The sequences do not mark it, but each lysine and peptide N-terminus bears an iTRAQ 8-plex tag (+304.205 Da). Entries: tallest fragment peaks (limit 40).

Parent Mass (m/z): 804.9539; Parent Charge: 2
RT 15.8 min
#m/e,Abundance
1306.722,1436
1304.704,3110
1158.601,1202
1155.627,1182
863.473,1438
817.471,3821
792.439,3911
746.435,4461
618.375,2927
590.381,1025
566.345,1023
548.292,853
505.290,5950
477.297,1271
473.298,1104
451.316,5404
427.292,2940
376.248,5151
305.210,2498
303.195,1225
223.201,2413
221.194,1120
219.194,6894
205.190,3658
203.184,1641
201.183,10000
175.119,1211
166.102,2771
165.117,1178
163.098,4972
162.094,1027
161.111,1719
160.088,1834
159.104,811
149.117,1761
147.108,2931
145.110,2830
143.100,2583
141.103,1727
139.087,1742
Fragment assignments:
305.210 → cleaved tag
376.248 → b1
451.316 → y1
477.297 → a2
505.290 → b2
566.345 → y2
590.381 → a3
618.375 → b3
746.435 → b4
792.439 → y4
817.471 → b5
863.473 → y5
1158.601 → b8
First choice: AEIQAPEDK [high]
PTMs: only the fixed ones
Elemental formula: C56[13C]14H117N17[15N]2O23
Calculated mass: 1607.8980 Da
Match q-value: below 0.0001
Protein: ATP synthase subunit gamma (A0A3Q1FEA9)
Observed mass: 1607.893 Da
Residues whose order the peaks leave open: P6-E7

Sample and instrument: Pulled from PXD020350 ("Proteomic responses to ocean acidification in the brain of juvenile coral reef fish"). The sample is from Acanthochromis polyacanthus. Conditions of this sample: material: whole brain; time: juvenile, 5 weeks old; extract: protein, tryptic peptides, SCX fractionated; mixed channels: control and elevated CO2 (short-term, long-term, inter-generational) for sensitive and tolerant parental phenotypes. The peptides come from proteins digested with trypsin. The instrument was Q Exactive HF.